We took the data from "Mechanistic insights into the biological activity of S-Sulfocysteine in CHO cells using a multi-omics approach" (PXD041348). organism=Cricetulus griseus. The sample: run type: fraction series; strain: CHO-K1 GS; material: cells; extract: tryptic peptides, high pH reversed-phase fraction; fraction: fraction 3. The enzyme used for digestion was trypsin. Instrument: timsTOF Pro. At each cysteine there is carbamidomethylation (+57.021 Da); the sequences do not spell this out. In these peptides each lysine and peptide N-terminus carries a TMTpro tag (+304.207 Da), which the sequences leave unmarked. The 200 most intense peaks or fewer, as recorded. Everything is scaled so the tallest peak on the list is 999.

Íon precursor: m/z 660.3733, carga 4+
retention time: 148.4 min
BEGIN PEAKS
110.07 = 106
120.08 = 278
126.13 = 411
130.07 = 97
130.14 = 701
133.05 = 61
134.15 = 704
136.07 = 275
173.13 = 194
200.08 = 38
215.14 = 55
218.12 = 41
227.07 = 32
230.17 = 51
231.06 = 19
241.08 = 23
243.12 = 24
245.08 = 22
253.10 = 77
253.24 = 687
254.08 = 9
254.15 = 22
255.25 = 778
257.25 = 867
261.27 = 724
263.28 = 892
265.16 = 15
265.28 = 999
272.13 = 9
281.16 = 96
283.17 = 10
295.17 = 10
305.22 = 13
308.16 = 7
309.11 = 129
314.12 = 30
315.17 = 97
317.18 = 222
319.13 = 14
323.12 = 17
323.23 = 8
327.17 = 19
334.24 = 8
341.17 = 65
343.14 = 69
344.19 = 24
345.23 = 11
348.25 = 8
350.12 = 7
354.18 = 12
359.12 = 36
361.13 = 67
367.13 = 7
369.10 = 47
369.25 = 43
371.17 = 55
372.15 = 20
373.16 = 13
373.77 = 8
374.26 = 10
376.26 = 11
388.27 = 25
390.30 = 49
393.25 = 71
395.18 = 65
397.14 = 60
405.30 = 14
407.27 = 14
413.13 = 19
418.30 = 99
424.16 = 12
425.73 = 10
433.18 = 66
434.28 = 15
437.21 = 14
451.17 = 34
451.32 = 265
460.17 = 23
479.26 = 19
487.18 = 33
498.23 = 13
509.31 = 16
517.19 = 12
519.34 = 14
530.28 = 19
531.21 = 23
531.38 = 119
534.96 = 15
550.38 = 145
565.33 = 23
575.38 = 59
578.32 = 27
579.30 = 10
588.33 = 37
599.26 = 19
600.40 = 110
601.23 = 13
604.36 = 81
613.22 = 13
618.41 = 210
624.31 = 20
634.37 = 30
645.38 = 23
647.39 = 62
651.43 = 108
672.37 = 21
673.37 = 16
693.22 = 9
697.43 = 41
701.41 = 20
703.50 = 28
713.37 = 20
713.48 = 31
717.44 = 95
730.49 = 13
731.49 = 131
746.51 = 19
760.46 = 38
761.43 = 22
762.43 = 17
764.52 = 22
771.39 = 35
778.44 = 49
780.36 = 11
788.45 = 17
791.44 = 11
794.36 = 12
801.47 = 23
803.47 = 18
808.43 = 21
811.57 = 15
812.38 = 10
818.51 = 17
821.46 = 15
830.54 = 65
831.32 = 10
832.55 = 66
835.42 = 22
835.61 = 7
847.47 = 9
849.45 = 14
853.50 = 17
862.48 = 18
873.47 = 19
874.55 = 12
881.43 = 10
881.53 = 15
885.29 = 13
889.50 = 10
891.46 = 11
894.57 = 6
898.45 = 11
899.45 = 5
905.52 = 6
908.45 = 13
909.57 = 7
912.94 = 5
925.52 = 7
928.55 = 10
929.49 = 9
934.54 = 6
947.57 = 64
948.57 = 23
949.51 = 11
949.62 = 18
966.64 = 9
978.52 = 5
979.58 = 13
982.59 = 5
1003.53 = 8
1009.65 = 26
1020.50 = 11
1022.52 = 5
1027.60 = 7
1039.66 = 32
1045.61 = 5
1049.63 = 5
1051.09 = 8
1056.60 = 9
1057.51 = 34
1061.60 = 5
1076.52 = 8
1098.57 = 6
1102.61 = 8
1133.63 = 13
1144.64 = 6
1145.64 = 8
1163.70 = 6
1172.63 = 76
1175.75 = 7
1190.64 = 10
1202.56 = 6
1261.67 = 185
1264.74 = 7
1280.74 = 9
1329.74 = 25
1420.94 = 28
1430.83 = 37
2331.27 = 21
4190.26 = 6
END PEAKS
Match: LISLTDENALAGNEELTVK - very strong, 99%
Modifications: only the fixed ones; Elemental formula: C103[13C]14H198N24[15N]4O39; Mass error: -3.1 ppm; Intensity explained: 27%; Backbone bonds with an ion: 12 of 18; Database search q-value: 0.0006; Source protein: Endoplasmin (Hsp90b1, G3HQM6); Location: 117-135; Neutral mass: 2637.464 Da; Stretches of unproven order: E7-N8, L10-E15
Peak annotations: y1 at 451.32; y2 at 550.38; y3 at 651.43; y4 at 764.52; b1 at 418.30; b2 at 531.38; b3 at 618.41; b4 at 731.49; b5 at 832.55; b6 at 947.57; b8 at 1190.64; b9 at 1261.67; y1-NH3 at 434.28; y4-H2O at 746.51; y8-H2O++ at 588.33; y11-H2O at 1430.83; b3-H2O at 600.40; b4-H2O at 713.48; b8-H2O at 1172.63; a1 at 390.30; a4 at 703.50; tag reporter at 126.13; tag reporter at 130.14; tag reporter at 134.15; b6 13C at 948.57